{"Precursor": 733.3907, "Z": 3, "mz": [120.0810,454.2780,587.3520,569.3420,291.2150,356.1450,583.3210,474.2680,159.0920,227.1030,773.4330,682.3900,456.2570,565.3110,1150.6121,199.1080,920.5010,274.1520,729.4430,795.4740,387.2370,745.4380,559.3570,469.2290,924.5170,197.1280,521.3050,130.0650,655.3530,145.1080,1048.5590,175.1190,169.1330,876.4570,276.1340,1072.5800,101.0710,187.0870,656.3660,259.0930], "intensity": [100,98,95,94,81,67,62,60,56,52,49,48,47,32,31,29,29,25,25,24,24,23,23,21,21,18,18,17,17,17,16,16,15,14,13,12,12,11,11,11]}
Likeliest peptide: (+144.10)-EISLWFQPEELVEYK(+144.10)
Estimated confidence: almost certain
Modified residues: an iTRAQ 4-plex tag on the N-terminus and an iTRAQ 4-plex tag on K15
Error: -2.2 ppm
Intensity explained: 88%
Bonds covered: 13 of 14
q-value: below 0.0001
From protein: Nucleoside diphosphate kinase A (Nme1, P15532)
Peak identities: 101.0710 [Imm-Q], 120.0810 [Imm-F], 145.1080 [cleaved tag], 159.0920 [Imm-W], 199.1080 [internal-PE-CO], 227.1030 [internal-PE], 259.0930 [internal-EE], 274.1520 [b1], 276.1340 [internal-FQ], 291.2150 [y1], 356.1450 [internal-PEE], 387.2370 [b2], 454.2780 [y2], 456.2570 [b3-H2O], 469.2290 [internal-PEEL], 474.2680 [b3], 559.3570 [a4], 565.3110 [y3-H2O], 569.3420 [b4-H2O], 583.3210 [y3], 587.3520 [b4], 682.3900 [y4], 745.4380 [a5], 773.4330 [b5], 795.4740 [y5], 920.5010 [b6], 924.5170 [y6], 1048.5590 [b7], 1150.6121 [y8]

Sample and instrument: Derived from Mus musculus. Conditions of this sample: material: sperm; itraq mix: Cmtm4 knockout and wild type. Protease: trypsin. Instrument: Q Exactive.